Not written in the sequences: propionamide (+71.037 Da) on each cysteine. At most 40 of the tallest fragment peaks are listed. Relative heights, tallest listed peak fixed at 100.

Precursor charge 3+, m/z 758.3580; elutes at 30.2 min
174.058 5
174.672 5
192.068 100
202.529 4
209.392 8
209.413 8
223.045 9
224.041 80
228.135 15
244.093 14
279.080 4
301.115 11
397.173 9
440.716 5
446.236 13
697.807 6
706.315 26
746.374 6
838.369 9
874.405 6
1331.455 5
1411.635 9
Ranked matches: {"INEGLAYTPECQHAQTPSSR": "90%"}
Calculated mass: 2272.0542 Da | Precursor error: -0.9 ppm | Intensity explained: 29% | Cleavages seen: 5 of 19 | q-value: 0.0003 | Source protein: Abnormal spindle-like microcephaly-associated protein homolog (Aspm, Q8CJ27) | Position in protein: 401-420 | Taxon: Mus musculus | Residues whose order the peaks leave open: I1-N2, E3-A6, Y7-T8, P9-H13, A14-T16, P17-R20
Fragment assignments:
174.058 5 none
174.672 5 none
192.068 100 none
202.529 4 none
209.392 8 none
209.413 8 none
223.045 9 none
224.041 80 none
228.135 15 b2
244.093 14 none
279.080 4 none
301.115 11 NEG internal
397.173 9 b4-NH3
440.716 5 none
446.236 13 y4
697.807 6 y12-NH3²⁺
706.315 26 y12²⁺
746.374 6 y7
838.369 9 y14²⁺
874.405 6 none
1331.455 5 none
1411.635 9 y12

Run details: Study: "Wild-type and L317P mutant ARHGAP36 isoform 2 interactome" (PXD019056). The sample comes from Mus musculus. Sample details: strain: NIH-3T3; material: fibroblast cells; treatment: retroviral transduction of ARHGAP36-LAP; time: 24 hours after transduction; medium: DMEM with 10% calf serum; extract: LAP tandem affinity purification (anti-GFP and S-protein beads), on-bead digest. The peptides come from proteins digested with trypsin.